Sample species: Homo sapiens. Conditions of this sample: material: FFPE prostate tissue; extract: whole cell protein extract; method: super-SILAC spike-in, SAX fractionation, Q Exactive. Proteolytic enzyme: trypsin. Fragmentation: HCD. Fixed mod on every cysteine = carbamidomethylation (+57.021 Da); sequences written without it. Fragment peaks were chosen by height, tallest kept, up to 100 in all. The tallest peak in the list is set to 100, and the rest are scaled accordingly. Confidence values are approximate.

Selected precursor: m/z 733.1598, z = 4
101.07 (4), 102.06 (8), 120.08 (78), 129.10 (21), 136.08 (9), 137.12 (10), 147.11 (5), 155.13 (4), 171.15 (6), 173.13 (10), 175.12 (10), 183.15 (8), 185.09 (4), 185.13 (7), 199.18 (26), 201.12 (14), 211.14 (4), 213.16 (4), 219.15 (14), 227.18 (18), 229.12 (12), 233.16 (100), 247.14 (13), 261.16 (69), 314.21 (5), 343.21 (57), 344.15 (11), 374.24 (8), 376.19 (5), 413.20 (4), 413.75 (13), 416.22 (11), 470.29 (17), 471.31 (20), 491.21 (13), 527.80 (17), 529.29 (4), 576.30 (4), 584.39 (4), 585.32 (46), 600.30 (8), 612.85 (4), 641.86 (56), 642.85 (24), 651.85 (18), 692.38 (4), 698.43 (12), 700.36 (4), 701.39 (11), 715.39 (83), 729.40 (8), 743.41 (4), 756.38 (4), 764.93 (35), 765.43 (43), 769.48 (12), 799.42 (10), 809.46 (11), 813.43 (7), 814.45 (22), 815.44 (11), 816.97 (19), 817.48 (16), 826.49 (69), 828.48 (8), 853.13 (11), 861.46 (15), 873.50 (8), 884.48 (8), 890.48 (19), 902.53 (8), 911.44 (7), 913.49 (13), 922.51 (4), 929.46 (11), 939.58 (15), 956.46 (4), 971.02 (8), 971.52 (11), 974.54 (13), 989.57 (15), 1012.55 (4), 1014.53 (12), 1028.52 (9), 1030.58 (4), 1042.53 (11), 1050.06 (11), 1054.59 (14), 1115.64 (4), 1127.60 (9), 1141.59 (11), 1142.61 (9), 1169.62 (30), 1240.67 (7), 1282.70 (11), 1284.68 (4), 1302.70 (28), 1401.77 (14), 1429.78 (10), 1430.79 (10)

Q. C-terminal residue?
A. Arginine (R)

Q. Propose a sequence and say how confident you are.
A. FLLDTLKASPSEVVFLDDIGANLKPAR
Est. probability: 99%

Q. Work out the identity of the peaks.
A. imm(E) = 102.06 | imm(F) = 120.08 | y(1) = 175.12 | int. SP = 185.09 | int. LL-CO = 199.18 | int. LD-CO = 201.12 | int. VF-CO = 219.15 | int. LL = 227.18 | int. LD = 229.12 | a(2) = 233.16 | int. VF = 247.14 | b(2) = 261.16 | y(3) = 343.21 | int. LDD = 344.15 | b(3) = 374.24 | int. FLD = 376.19 | int. PSEV = 413.20 | y(8)++ = 413.75 | y(9)++ = 470.29 | y(4) = 471.31 | int. FLDD = 491.21 | y(10)++ = 527.80 | y(11)-H2O++ = 576.30 | y(5) = 584.39 | y(11)++ = 585.32 | y(12)++ = 641.86 | b(12)-H2O++ = 642.85 | b(12)++ = 651.85 | b(13)-H2O++ = 692.38 | y(6) = 698.43 | y(20)+++ = 700.36 | b(13)++ = 701.39 | y(13)++ = 715.39 | y(14)++ = 764.93 | y(14)++ M+1 = 765.43 | y(7) = 769.48 | y(8)-NH3 = 809.46 | y(15)++ = 814.45 | b(15)-H2O++ = 815.44 | y(8) = 826.49 | y(25)+++ = 890.48 | b(8) = 902.53 | y(17)-H2O++ = 913.49 | y(17)++ = 922.51 | y(9) = 939.58 | y(18)++ = 971.02 | y(18)++ M+1 = 971.52 | b(9) = 989.57 | y(19)++ = 1014.53 | y(20)++ = 1050.06 | y(10) = 1054.59 | y(11) = 1169.62 | y(12) = 1282.70 | b(12)-H2O = 1284.68 | b(12) = 1302.70 | b(13) = 1401.77 | y(13) = 1429.78 | y(13) M+1 = 1430.79